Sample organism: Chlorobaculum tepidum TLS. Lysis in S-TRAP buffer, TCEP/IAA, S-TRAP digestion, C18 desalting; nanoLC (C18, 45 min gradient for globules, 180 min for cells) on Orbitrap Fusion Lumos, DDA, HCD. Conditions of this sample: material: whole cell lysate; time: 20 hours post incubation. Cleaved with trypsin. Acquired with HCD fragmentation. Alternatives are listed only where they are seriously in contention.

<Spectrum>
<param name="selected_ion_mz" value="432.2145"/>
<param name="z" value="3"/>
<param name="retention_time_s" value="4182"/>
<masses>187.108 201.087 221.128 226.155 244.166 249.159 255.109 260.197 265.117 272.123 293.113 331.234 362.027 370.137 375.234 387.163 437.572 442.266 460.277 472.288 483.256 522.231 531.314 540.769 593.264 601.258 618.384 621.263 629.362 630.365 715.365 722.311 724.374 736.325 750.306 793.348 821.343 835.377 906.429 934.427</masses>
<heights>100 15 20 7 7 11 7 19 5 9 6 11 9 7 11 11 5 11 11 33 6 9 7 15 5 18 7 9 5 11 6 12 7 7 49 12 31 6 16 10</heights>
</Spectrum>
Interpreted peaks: 260.197 -> y2 +LK, 331.234 -> y3 +A, 460.277 -> y4 +E, 531.314 -> y5 +A, 483.256 -> y8^2+ +RDY, 540.769 -> y9^2+ +D, 601.258 -> b5, 442.266 -> y4-H2O, 187.108 -> a2, 272.123 -> internal-AEA, 387.163 -> internal-DRD
Sequence: DVDRDYAEALK
Probability correct: 99%
Runners-up: none found
Molecular formula: C55H87N15O21; Calculated monoisotopic mass: 1293.6201 Da; Precursor error: +1.2 ppm; Matched intensity: 39%; Bond coverage: 7 of 10; From protein: Sel1 repeat family protein (CT0958, Q8KDT6); Residues: 62-72; Taxon: Chlorobaculum tepidum; Measured neutral mass: 1293.622 Da